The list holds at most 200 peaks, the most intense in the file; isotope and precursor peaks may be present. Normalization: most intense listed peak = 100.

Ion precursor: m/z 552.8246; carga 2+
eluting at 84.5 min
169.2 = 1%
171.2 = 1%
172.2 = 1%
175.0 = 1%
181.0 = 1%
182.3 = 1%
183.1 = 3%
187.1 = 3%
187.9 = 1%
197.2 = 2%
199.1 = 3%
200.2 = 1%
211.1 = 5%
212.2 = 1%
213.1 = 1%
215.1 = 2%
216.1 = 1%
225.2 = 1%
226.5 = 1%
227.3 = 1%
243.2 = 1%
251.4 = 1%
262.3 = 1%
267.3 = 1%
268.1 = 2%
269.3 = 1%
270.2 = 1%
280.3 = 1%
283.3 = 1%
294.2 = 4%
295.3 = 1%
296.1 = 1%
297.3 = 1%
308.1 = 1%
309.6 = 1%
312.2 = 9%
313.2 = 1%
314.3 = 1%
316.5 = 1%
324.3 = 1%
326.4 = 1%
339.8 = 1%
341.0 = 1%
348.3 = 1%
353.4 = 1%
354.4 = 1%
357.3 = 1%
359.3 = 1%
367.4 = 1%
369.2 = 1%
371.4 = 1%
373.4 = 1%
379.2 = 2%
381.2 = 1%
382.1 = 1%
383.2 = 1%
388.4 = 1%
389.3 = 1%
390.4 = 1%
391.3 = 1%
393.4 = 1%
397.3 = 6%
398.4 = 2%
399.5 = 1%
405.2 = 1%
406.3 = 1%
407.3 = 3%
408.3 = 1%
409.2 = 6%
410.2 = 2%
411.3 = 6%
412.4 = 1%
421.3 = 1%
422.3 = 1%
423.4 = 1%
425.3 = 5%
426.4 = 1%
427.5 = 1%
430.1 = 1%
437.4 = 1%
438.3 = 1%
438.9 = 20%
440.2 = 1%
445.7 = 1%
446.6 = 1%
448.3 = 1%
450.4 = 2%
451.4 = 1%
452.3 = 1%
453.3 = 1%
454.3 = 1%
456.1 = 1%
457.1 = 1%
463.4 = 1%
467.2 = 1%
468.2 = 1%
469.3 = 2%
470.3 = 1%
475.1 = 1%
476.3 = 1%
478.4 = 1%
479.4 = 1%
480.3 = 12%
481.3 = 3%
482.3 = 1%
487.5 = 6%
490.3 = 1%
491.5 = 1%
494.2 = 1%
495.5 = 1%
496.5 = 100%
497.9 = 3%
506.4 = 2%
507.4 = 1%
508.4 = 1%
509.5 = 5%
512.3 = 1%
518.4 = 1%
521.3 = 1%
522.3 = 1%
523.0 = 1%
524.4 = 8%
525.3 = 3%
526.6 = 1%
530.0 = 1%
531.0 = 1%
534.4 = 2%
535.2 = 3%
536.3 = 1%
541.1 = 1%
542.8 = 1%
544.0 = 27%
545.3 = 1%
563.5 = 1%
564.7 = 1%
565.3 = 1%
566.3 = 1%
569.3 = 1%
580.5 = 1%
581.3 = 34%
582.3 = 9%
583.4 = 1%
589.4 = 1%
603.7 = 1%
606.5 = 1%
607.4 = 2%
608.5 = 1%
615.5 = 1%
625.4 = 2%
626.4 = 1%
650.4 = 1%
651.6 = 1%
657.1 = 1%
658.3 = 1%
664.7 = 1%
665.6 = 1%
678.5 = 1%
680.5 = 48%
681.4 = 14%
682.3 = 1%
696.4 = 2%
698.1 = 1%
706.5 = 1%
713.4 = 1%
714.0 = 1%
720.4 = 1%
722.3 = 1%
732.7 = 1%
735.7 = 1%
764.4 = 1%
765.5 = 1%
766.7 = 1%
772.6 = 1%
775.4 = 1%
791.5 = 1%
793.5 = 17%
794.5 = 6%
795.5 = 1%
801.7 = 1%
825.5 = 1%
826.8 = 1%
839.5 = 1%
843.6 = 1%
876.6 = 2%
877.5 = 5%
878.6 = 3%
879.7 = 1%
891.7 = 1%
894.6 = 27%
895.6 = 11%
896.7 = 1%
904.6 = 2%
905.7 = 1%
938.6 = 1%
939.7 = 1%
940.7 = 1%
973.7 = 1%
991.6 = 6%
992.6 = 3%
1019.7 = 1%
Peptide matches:
- IPTIVTAFSR | 0.99
Elemental formula: C51H85N13O14 | Monoisotopic mass: 1103.6339 Da | Share of listed intensity explained: 75% | Protein match: Citrate synthase (HNR31_000537, A0A7V9Z4C9) | Residues: 127-136 | Observed mass: 1103.635 Da
Peak identities: a2 at 183.1, b2 at 211.1, b3-H2O at 294.2, b3 at 312.2, b4-H2O at 407.3, b4-H2O iso1 at 408.3, y3 at 409.2, y3 iso1 at 410.2, b4 at 425.3, b4 iso1 at 426.4, y8-H2O++ at 438.9, y4 at 480.3, y4 iso1 at 481.3, y9++ at 496.5, b5-H2O at 506.4, b5-H2O iso1 at 507.4, b5 at 524.4, b5 iso1 at 525.3, prec-H2O++ at 544.0, y5 at 581.3, y5 iso1 at 582.3, b6 at 625.4, b6 iso1 at 626.4, y6 at 680.5, y6 iso1 at 681.4, y7 at 793.5, y7 iso1 at 794.5, y8-H2O at 876.6, y8-NH3 at 877.5, y8-NH3 iso1 at 878.6, y8 at 894.6, y8 iso1 at 895.6, y9 at 991.6, y9 iso1 at 992.6

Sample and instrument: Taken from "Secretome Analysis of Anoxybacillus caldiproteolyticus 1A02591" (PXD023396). The analysed material came from Thermaerobacillus caldiproteolyticus. Experimental condition: strain: 1A02591; material: culture supernatant (secretome); medium: casein medium (0.3% casein, 0.2% yeast extract, artificial seawater, pH 7.5); time: 12 h growth at 55°C; extract: TCA/acetone precipitated proteins, trypsin digest; genome: JAEILW000000000. Enzyme: trypsin. The mass spectrometer used was LTQ Orbitrap Elite, with CID as the fragmentation method. Fragment tolerance: 0.5 m/z.